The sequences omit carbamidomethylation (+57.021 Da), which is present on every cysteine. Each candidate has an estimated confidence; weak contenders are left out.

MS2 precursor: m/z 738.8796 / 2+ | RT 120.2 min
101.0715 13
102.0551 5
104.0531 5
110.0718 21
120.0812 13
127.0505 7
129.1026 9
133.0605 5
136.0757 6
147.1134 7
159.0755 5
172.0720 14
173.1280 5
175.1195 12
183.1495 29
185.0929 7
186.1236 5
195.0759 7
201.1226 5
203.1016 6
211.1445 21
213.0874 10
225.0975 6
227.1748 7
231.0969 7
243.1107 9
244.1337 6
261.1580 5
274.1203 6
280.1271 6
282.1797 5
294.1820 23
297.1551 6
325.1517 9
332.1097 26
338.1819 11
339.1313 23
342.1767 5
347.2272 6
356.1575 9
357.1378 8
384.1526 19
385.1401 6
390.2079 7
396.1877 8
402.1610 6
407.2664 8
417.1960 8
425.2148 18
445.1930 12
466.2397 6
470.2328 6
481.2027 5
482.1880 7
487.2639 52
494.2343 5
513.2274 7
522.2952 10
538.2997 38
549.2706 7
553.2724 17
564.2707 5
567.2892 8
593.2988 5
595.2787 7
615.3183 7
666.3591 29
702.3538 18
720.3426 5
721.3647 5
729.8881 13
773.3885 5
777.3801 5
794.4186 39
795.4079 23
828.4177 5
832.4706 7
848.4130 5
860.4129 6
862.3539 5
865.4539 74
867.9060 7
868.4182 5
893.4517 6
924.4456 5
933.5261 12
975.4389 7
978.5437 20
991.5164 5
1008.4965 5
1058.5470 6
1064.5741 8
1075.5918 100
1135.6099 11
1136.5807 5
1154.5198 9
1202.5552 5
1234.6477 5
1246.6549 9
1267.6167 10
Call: ETGNPLAQLQSYR, 0.90
Modifications: none | Precursor error: +5.3 ppm | Residues the ladder does not order: E1-T2, G3-N4
Peaks accounted for: 101.07 (Q immonium) | 102.06 (a1) | 136.08 (Y immonium) | 159.08 (int. TG) | 172.07 (int. GN) | 175.12 (y1) | 183.15 (int. PL-CO) | 203.10 (a2) | 211.14 (int. PL) | 213.09 (b2-H2O) | 231.10 (b2) | 282.18 (int. PLA) | 338.18 (y2) | 384.15 (b4-H2O) | 385.14 (b4-NH3) | 402.16 (b4) | 425.21 (y3) | 481.20 (b5-H2O) | 482.19 (b5-NH3) | 538.30 (y9 2+) | 553.27 (y4) | 595.28 (b6-NH3) | 615.32 (y11-NH3 2+) | 666.36 (y5) | 794.42 (y6) | 865.45 (y7) | 978.54 (y8) | 1075.59 (y9) | 1246.65 (y11)

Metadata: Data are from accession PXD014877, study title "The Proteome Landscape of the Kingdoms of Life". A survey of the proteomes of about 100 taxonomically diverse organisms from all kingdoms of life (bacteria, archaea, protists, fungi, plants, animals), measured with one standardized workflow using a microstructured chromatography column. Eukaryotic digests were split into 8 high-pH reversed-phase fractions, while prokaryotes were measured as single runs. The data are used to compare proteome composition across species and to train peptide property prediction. Sample details: organism: Gallus gallus; fraction: high-pH fraction 7. Protein digestion was performed with trypsin. Peptides were fragmented with HCD and the spectra were recorded on Q Exactive.